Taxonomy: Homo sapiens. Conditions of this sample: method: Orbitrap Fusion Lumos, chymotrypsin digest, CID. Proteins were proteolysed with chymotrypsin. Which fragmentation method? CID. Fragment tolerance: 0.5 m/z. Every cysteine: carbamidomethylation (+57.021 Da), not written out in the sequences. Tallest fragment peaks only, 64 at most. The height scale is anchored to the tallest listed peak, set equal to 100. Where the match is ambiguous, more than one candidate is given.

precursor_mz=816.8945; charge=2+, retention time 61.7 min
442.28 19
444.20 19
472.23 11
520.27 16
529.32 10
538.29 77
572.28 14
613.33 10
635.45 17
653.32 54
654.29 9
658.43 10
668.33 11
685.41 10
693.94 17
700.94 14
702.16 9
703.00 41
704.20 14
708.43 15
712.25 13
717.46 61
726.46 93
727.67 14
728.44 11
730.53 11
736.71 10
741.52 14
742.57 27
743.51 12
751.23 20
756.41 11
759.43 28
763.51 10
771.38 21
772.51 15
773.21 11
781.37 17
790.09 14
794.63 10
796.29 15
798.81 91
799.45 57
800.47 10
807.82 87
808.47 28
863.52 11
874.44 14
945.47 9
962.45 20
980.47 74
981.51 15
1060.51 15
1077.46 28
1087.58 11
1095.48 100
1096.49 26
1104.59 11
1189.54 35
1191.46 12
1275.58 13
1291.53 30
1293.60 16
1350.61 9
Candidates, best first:
1. VMKIN(+0.98)ATDADEPNTL, probability 95%
PTMs: deamidation on N5
Molecular formula: C68H113N17O27S
Calculated monoisotopic mass: 1631.7713 Da
Precursor mass error: +2.0 ppm
Matched intensity: 15%
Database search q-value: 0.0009
Source protein: Desmoglein-2 (DSG2, Q14126)
Location: 178-192
Protein's organism: Homo sapiens
Measured neutral mass: 1631.774 Da
Peak identities:
444.20  y4
472.23  b4
658.43  b6
945.47  b9
1060.51  b10
1189.54  b11
759.43  y7 or b7
874.44  y8 or b8
807.82  prec-18^2